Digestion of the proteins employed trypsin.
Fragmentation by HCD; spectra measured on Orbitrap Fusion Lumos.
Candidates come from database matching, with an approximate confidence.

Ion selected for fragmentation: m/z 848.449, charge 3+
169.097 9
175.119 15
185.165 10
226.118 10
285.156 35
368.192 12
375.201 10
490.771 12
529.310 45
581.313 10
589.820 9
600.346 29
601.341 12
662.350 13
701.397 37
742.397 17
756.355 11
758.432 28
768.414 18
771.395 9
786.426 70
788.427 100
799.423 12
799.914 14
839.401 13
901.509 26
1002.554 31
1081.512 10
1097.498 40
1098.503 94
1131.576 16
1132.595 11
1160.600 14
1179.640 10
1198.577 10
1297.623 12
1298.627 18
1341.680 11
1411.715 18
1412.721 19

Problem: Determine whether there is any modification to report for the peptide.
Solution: No, none.

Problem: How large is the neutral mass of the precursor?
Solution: Take the m/z, subtract 1.00728, multiply what remains by 3, and you get 2542.325 Da.

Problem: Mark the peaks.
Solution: 169.097 [internal AP], 175.119 [y1], 285.156 [internal LGN], 490.771 [b9(2+)], 529.310 [y5], 581.313 [b11-NH3(2+)], 589.820 [b11(2+)], 600.346 [y6], 662.350 [b12-H2O(2+)], 701.397 [y7], 758.432 [a7], 768.414 [b7-H2O], 771.395 [b14(2+)], 786.426 [b7], 788.427 [y8], 901.509 [y9], 1002.554 [y10], 1132.595 [b22-H2O(2+)], 1341.680 [b12], 1412.721 [b13]

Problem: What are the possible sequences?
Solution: RPLGNFTPPPTYAETLSTAPVASR, probability 0.99

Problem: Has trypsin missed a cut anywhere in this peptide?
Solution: There are none.